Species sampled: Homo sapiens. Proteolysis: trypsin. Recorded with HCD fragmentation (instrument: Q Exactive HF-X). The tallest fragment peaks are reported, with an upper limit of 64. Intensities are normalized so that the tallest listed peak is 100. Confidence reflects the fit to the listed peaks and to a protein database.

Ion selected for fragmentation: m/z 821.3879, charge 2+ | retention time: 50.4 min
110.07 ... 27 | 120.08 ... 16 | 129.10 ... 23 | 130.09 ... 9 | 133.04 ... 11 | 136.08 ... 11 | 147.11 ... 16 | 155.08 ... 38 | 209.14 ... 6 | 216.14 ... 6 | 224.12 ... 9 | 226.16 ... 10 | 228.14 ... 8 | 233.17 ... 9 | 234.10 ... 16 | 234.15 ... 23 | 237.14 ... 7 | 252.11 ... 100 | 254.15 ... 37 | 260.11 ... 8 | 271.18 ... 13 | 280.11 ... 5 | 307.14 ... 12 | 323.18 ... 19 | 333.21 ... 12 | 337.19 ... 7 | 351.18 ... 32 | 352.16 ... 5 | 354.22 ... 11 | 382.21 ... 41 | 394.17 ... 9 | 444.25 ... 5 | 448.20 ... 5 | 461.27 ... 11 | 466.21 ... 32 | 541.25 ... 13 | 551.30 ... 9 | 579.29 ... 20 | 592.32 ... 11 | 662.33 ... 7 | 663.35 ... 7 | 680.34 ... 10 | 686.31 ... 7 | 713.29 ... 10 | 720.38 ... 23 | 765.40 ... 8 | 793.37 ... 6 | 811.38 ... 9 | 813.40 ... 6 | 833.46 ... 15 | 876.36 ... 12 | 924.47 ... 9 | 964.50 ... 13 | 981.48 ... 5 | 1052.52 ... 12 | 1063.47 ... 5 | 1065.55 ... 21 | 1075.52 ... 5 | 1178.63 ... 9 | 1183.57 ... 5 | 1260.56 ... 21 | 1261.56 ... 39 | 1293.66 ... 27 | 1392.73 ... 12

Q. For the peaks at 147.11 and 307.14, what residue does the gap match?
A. The gap equals 160.03 and corresponds to cysteine (C) with carbamidomethylation, which has a residue mass of 160.03.

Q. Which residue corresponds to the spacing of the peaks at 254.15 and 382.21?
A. The spacing of 128.06 matches glutamine (Q), whose residue mass is 128.06.

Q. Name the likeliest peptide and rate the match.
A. PGVQPTSVYGDFSC[+57.0215]K [confident]

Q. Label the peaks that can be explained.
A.
147.11 → y(1)+ +K
307.14 → y(2)+ +C[+57.0215]
394.17 → y(3)+ +S
541.25 → y(4)+ +F
713.29 → y(6)+ +GD
876.36 → y(7)+ +Y
1260.56 → y(11)+
155.08 → b(2)+ +PG
254.15 → b(3)+ +V
382.21 → b(4)+ +Q
129.10 → y(1)-H2O+
130.09 → y(1)-NH3+
226.16 → a(3)+
354.22 → a(4)+
120.08 → F immonium
133.04 → C(cam) immonium
136.08 → Y immonium

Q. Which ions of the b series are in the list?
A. b2, b3 and b4.

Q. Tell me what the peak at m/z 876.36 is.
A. That peak, m/z 876.36, is y(7)+: the last 7 residues (YGDFSCK), charge 1+.

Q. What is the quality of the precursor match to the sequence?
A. Referenced to the computed m/z of 821.3825, the error is +6.6 ppm.

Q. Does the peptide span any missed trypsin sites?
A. No, none.